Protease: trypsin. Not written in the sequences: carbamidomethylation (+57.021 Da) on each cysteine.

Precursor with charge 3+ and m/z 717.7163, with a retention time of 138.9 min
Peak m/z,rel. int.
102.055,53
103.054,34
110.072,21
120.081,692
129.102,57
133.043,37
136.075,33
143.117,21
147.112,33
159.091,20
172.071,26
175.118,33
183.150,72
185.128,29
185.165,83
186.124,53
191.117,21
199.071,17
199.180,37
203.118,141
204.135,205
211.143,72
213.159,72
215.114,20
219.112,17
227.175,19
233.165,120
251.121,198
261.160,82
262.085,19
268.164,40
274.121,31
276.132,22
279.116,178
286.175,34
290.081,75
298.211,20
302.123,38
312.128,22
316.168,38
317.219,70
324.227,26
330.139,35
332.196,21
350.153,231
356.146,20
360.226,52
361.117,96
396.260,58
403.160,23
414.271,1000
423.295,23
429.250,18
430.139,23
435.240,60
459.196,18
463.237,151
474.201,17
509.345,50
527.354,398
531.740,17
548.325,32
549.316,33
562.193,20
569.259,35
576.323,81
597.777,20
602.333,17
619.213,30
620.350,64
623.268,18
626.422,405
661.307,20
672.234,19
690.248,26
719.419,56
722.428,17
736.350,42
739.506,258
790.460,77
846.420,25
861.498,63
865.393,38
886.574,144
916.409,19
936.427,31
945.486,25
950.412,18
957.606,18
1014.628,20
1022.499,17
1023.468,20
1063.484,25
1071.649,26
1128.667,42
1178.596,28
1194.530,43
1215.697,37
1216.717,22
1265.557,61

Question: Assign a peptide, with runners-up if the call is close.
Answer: FMALICEASGGGAFLVLPLGK
Conf.: 0.99

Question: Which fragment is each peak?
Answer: {"102.055": "immonium E", "120.081": "immonium F", "129.102": "y1-H2O", "133.043": "immonium C(cam)", "147.112": "y1", "172.071": "internal GGG", "183.150": "internal LP-CO", "185.128": "internal AL", "185.165": "internal LV-CO", "186.124": "y2-H2O", "191.117": "internal AF-CO", "199.180": "internal LI-CO", "204.135": "y2", "211.143": "internal LP", "213.159": "internal LV", "219.112": "internal AF", "227.175": "internal LI", "233.165": "internal FL-CO", "251.121": "a2", "261.160": "internal FL", "262.085": "internal CE-CO", "268.164": "internal PLG", "274.121": "internal IC", "276.132": "internal GAF", "279.116": "b2", "290.081": "internal CE", "298.211": "internal ALI", "316.168": "internal MAL", "317.219": "y3", "324.227": "internal LPL", "332.196": "internal AFL", "350.153": "b3", "360.226": "internal FLV", "361.117": "internal CEA", "396.260": "y4-H2O", "403.160": "internal ICE", "414.271": "y4", "423.295": "internal LVLP", "429.250": "internal MALI", "435.240": "a4", "463.237": "b4", "474.201": "internal ICEA", "527.354": "y5", "548.325": "a5", "576.323": "b5", "626.422": "y6", "736.350": "b6", "739.506": "y7", "865.393": "b7", "886.574": "y8", "936.427": "b8", "957.606": "y9", "1014.628": "y10", "1023.468": "b9", "1071.649": "y11", "1128.667": "y12", "1194.530": "b12", "1215.697": "y13", "1265.557": "b13"}

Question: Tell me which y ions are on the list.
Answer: y1, y2, y3, y4, y5, y6, y7, y8, y9, y10, y11, y12 and y13.

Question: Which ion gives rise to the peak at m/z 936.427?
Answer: The ion at m/z 936.427 is b8, corresponding to the first 8 residues (FMALICEA), charge 1+.

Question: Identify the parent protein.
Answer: Coronin-1A (Coro1a, O89053), residues 46 to 66.